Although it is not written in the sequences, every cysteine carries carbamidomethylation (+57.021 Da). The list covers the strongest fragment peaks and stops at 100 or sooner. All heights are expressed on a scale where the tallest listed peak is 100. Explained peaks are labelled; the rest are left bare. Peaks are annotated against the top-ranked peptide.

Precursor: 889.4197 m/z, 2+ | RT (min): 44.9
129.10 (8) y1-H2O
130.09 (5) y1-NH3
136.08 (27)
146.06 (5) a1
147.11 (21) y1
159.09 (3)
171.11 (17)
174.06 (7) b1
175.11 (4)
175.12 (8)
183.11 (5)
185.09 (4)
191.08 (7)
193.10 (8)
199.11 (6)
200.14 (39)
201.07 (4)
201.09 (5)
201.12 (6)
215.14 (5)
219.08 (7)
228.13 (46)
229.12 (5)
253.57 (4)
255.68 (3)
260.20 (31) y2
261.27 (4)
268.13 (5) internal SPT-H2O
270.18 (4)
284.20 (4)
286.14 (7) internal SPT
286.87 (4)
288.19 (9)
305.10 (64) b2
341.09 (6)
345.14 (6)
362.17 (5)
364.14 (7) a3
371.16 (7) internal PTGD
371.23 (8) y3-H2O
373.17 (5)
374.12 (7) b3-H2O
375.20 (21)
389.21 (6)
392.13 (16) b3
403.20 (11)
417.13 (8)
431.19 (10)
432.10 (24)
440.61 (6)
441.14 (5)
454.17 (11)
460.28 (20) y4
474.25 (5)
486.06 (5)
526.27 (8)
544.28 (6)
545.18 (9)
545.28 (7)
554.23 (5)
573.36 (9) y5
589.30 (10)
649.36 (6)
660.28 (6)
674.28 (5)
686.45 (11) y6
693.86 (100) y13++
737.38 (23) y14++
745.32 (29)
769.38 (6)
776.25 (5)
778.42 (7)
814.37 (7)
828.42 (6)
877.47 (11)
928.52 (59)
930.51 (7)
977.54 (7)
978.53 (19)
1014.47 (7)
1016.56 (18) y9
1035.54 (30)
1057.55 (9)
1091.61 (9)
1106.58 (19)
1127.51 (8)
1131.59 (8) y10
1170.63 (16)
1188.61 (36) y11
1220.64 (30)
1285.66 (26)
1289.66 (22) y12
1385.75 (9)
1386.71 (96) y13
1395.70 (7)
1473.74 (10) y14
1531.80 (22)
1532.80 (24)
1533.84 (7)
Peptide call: [+42.0106]-MMSPTGDNSELLAEIK (near certain)
Monoisotopic mass: 1776.8274 Da | Matched intensity: 40% | Source protein: Espin (ESPN, B1AK53) | Observed mass: 1776.825 Da | Residues whose order the peaks leave open: N8-E10, A13-E14

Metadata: In terms of species, the sample is from Homo sapiens. Sample details: run type: fraction series; strain: Hep3B; material: cells; health: hepatocellular carcinoma; method: Q Exactive, data-dependent LC-MS/MS; fraction: fraction 3. Dissociation method: HCD.